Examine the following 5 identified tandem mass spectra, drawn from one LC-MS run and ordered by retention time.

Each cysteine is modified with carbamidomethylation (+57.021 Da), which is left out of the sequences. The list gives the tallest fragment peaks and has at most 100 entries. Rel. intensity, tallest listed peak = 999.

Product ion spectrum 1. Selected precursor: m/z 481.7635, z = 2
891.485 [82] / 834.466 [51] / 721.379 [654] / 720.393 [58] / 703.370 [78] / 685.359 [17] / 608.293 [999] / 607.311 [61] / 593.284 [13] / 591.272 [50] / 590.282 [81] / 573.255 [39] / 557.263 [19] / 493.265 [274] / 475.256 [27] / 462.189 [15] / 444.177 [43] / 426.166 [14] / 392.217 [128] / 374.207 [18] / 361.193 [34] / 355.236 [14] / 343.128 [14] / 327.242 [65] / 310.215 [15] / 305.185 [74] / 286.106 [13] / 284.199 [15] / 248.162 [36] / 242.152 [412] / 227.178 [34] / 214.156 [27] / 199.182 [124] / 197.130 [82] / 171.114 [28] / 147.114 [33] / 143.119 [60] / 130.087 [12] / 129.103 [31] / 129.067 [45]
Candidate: AGLLN[+0.9840]TSGTK
How sure: confident
Could also be: none close
Labelled peaks: 147.114: y1+; 248.162: y2+; 305.185: y3+; 392.217: y4+; 493.265: y5+; 608.293: y6+; 721.379: y7+; 361.193: y7++; 834.466: y8+; 891.485: y9+; 129.067: b2+; 242.152: b3+; 355.236: b4+; 129.103: y1-H2O+; 130.087: y1-NH3+; 374.207: y4-H2O+; 475.256: y5-H2O+; 590.282: y6-H2O+; 591.272: y6-NH3+; 703.370: y7-H2O+; 214.156: a3+; 327.242: a4+; 143.119: int. GL-CO; 171.114: int. GL; 199.182: int. LL-CO; 227.178: int. LL; 284.199: int. GLL

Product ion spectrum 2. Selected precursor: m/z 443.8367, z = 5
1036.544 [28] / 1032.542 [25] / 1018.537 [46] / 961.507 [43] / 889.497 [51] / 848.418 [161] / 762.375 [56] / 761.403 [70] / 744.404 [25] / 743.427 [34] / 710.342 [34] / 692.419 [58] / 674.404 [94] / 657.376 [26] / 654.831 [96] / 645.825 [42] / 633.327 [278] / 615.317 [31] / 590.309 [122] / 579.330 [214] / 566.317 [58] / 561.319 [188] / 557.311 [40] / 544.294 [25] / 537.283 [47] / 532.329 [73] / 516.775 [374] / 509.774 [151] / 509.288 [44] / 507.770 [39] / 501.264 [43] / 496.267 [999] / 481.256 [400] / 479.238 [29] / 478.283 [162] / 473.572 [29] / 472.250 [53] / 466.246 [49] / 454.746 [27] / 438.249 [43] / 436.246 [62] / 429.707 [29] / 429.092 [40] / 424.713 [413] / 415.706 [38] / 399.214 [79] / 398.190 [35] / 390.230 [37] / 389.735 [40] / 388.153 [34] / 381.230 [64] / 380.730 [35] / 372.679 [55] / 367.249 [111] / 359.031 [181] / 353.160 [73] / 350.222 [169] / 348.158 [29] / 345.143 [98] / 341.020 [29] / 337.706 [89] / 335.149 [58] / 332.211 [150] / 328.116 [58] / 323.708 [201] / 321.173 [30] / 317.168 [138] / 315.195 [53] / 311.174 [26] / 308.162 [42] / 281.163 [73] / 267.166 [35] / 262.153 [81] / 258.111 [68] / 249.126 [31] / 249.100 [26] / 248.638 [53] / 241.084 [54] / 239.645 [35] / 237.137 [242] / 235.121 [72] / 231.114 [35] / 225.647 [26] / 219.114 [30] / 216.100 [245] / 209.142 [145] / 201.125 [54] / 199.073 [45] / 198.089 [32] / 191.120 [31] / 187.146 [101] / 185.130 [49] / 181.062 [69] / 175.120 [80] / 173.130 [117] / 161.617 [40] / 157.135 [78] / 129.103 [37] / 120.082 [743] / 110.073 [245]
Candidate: HVIQTLSQEFALSQHPHSR
How sure: confident
Could also be: none close
Labelled peaks: 175.120: y1+; 262.153: y2+; 399.214: y3+; 496.267: y4+; 248.638: y4++; 633.327: y5+; 317.168: y5++; 848.418: y7+; 424.713: y7++; 961.507: y8+; 481.256: y8++; 321.173: y8+++; 1032.542: y9+; 516.775: y9++; 590.309: y10++; 654.831: y11++; 762.375: y13++; 237.137: b2+; 350.222: b3+; 478.283: b4+; 239.645: b4++; 579.330: b5+; 692.419: b6+; 390.230: b7++; 1036.544: b9+; 479.238: y4-NH3+; 615.317: y5-H2O+; 308.162: y5-H2O++; 372.679: y6-NH3++; 415.706: y7-H2O++; 472.250: y8-H2O++; 507.770: y9-H2O++; 645.825: y11-H2O++; 710.342: y12-NH3++; 332.211: b3-H2O+; 561.319: b5-H2O+; 281.163: b5-H2O++; 674.404: b6-H2O+; 337.706: b6-H2O++; 889.497: b8-H2O+; 1018.537: b9-H2O+; 509.774: b9-H2O++; 209.142: a2+; 157.135: int. AL-CO; 173.130: int. LS-CO; 185.130: int. AL; 191.120: int. FA-CO; 198.089: int. SQ-H2O; 201.125: int. LS; 216.100: int. SQ; 219.114: int. FA; 235.121: int. HP; 258.111: int. QE; 335.149: int. SQH-H2O; 345.143: int. SQE; 348.158: int. EFA; 353.160: int. SQH; 466.246: int. LSQH; 110.073: immonium H; 120.082: immonium F

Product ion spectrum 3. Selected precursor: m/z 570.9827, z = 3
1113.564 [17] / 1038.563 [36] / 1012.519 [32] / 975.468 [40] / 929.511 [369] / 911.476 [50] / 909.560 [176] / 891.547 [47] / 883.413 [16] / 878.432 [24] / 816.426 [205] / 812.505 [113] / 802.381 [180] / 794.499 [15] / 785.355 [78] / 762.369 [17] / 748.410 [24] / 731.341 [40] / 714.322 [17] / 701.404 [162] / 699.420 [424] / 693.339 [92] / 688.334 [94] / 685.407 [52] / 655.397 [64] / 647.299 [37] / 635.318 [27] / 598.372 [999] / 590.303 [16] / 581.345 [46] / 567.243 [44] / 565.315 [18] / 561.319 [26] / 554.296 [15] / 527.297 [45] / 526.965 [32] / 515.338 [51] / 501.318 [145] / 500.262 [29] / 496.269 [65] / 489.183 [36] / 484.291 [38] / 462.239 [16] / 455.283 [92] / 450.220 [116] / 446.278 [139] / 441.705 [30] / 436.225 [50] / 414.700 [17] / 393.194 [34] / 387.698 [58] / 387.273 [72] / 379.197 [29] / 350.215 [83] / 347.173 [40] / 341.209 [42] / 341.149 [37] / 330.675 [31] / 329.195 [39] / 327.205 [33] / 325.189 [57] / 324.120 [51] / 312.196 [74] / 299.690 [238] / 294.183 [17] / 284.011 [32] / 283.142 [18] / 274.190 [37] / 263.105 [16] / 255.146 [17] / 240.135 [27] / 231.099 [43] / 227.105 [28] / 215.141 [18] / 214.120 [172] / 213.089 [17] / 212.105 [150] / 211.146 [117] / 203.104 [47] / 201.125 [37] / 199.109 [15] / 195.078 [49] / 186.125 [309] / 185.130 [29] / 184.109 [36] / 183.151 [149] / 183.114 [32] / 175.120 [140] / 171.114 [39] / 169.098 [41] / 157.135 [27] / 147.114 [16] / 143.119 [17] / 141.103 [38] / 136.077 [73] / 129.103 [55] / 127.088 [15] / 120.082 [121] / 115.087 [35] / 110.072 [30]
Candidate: NPEKDFAPLTPNIVR
How sure: confident
Could also be: none close
Labelled peaks: 175.120: y1+; 274.190: y2+; 387.273: y3+; 501.318: y4+; 598.372: y5+; 299.690: y5++; 699.420: y6+; 350.215: y6++; 812.505: y7+; 909.560: y8+; 455.283: y8++; 212.105: b2+; 341.149: b3+; 731.341: b6+; 802.381: b7+; 450.220: b8++; 1012.519: b9+; 1113.564: b10+; 484.291: y4-NH3+; 581.345: y5-NH3+; 341.209: y6-H2O++; 794.499: y7-H2O+; 891.547: y8-H2O+; 446.278: y8-H2O++; 195.078: b2-NH3+; 324.120: b3-NH3+; 567.243: b5-NH3+; 785.355: b7-NH3+; 441.705: b8-NH3++; 184.109: a2+; 141.103: int. AP-CO; 169.098: int. AP; 171.114: int. TP-CO; 183.151: int. PL-CO; 199.109: int. TP; 211.146: int. PL; 215.141: int. LT; 227.105: int. PE; 263.105: int. DF; 294.183: int. PLT-H2O; 312.196: int. PLT; 325.189: int. PNI; 327.205: int. NIV; 462.239: int. KDFA; 688.334: int. PEKDFA; 120.082: immonium F

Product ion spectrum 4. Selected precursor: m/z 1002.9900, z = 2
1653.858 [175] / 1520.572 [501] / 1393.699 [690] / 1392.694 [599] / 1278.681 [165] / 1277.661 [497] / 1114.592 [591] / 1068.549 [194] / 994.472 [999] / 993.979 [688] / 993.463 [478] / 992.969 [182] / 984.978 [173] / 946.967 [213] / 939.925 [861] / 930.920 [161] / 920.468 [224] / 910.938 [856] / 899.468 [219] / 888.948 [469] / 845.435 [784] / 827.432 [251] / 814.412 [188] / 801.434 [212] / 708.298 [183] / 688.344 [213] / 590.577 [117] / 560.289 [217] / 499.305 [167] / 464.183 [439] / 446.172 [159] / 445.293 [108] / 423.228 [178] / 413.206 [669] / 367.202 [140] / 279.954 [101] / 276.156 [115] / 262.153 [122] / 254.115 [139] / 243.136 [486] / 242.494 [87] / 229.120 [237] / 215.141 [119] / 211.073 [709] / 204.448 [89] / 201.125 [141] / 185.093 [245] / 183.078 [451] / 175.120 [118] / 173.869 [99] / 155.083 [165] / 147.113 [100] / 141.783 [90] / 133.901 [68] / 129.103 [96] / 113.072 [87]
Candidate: [+42.0106]-ADSPSIDYAELLQHFEK
How sure: confident
Could also be: none close
Labelled peaks: 147.113: y1+; 276.156: y2+; 423.228: y3+; 560.289: y4+; 688.344: y5+; 801.434: y6+; 1114.592: y9+; 1277.661: y10+; 1392.694: y11+; 845.435: y14++; 888.948: y15++; 129.103: y1-H2O+; 211.073: b2-H2O+; 993.979: precursor-H2O++; 994.472: precursor-NH3++; 413.206: int. PSID; 1393.699: y11+ isotope

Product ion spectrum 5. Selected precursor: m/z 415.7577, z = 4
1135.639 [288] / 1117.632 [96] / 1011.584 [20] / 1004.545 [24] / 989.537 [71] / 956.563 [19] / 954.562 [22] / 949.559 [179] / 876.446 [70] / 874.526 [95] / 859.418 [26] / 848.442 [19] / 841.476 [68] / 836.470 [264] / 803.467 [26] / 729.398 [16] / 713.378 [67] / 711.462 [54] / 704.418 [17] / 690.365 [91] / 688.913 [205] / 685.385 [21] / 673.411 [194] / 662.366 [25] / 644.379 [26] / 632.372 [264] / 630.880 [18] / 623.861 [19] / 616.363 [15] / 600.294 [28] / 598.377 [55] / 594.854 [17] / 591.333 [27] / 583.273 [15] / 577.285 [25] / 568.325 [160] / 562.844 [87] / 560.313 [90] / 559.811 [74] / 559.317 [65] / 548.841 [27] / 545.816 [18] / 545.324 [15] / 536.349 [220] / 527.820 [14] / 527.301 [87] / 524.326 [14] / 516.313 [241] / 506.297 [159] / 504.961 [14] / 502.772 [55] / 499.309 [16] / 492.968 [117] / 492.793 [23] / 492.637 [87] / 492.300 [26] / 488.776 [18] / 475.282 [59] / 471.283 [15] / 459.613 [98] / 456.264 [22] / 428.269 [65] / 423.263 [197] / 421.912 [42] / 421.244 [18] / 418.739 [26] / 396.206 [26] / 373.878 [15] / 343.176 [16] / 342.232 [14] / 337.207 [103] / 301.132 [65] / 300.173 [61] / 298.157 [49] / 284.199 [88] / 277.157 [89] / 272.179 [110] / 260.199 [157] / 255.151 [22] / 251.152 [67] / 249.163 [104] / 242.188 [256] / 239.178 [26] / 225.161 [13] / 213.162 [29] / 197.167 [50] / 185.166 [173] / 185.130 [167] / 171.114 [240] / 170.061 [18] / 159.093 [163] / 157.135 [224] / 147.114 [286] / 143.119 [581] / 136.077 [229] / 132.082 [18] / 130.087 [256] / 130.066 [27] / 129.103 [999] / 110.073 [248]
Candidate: IAVLKWLYHLYIK
How sure: confident
Could also be: none close
Labelled peaks: 147.114: y1+; 260.199: y2+; 423.263: y3+; 536.349: y4+; 673.411: y5+; 337.207: y5++; 836.470: y6+; 418.739: y6++; 949.559: y7+; 475.282: y7++; 1135.639: y8+; 568.325: y8++; 632.372: y9++; 421.912: y9+++; 688.913: y10++; 459.613: y10+++; 492.637: y11+++; 516.313: y12+++; 185.130: b2+; 284.199: b3+; 711.462: b6+; 562.844: b9++; 129.103: y1-H2O+; 130.087: y1-NH3+; 242.188: y2-H2O+; 559.811: y8-NH3++; 623.861: y9-NH3++; 157.135: a2+; 143.119: int. AV-CO; 171.114: int. AV; 185.166: int. VL-CO; 213.162: int. VL; 249.163: int. LY-CO; 251.152: int. HL; 272.179: int. WL-CO; 277.157: int. LY; 300.173: int. WL; 301.132: int. YH; 428.269: int. LKW; 527.301: int. LYHL; 577.285: int. YHLY; 591.333: int. KWLY; 600.294: int. WLYH; 110.073: immonium H; 136.077: immonium Y; 159.093: immonium W; 492.968: y11+++ isotope; 560.313: y8-NH3++ isotope

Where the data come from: Source organism: Homo sapiens. The proteins had been digested by trypsin. Fragmentation type: HCD.